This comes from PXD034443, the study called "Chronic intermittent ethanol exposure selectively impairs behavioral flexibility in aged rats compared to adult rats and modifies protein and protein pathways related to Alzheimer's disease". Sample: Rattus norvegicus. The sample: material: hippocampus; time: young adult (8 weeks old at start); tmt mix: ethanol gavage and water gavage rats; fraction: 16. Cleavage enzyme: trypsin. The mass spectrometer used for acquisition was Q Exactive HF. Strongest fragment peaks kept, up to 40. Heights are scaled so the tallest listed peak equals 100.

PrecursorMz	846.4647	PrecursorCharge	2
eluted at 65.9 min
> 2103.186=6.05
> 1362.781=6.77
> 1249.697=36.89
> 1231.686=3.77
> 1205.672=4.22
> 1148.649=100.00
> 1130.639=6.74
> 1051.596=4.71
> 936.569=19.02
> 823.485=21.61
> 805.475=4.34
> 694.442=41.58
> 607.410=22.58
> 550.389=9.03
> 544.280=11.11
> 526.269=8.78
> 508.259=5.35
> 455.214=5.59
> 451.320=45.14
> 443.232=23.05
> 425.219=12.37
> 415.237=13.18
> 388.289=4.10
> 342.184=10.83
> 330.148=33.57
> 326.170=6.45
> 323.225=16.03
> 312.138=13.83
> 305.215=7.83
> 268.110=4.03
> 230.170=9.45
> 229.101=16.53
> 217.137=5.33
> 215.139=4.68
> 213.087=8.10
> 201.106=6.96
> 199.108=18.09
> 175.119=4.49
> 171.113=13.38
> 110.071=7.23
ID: TPMITPDLESGVK[+304.2071], confident
Chemical formula: C68[13C]7H127N15[15N]2O24S
Theoretical neutral mass: 1690.9136 Da
Mass error: +0.7 ppm
Matched intensity: 89%
Bond coverage: 11 of 12
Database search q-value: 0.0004
Precursor neutral mass: 1690.915 Da
Residues whose order the peaks leave open: T1-P2
Assignments:
> 2103.186=6.05 <unassigned>
> 1362.781=6.77 <y10>
> 1249.697=36.89 <y9>
> 1231.686=3.77 <y9-H2O>
> 1205.672=4.22 <unassigned>
> 1148.649=100.00 <y8>
> 1130.639=6.74 <y8-H2O>
> 1051.596=4.71 <y7>
> 936.569=19.02 <y6>
> 823.485=21.61 <y5>
> 805.475=4.34 <y5-H2O>
> 694.442=41.58 <y4>
> 607.410=22.58 <y3>
> 550.389=9.03 <y2>
> 544.280=11.11 <b5>
> 526.269=8.78 <b5-H2O>
> 508.259=5.35 <unassigned>
> 455.214=5.59 <int(PDLE)>
> 451.320=45.14 <y1>
> 443.232=23.05 <b4>
> 425.219=12.37 <b4-H2O>
> 415.237=13.18 <a4>
> 388.289=4.10 <unassigned>
> 342.184=10.83 <int(PMI)>
> 330.148=33.57 <b3>
> 326.170=6.45 <int(PDL)>
> 323.225=16.03 <unassigned>
> 312.138=13.83 <b3-H2O>
> 305.215=7.83 <whole tag>
> 268.110=4.03 <unassigned>
> 230.170=9.45 <unassigned>
> 229.101=16.53 <int(PM)>
> 217.137=5.33 <unassigned>
> 215.139=4.68 <int(IT)>
> 213.087=8.10 <int(PD)>
> 201.106=6.96 <int(PM-CO)>
> 199.108=18.09 <b2>
> 175.119=4.49 <unassigned>
> 171.113=13.38 <a2>
> 110.071=7.23 <unassigned>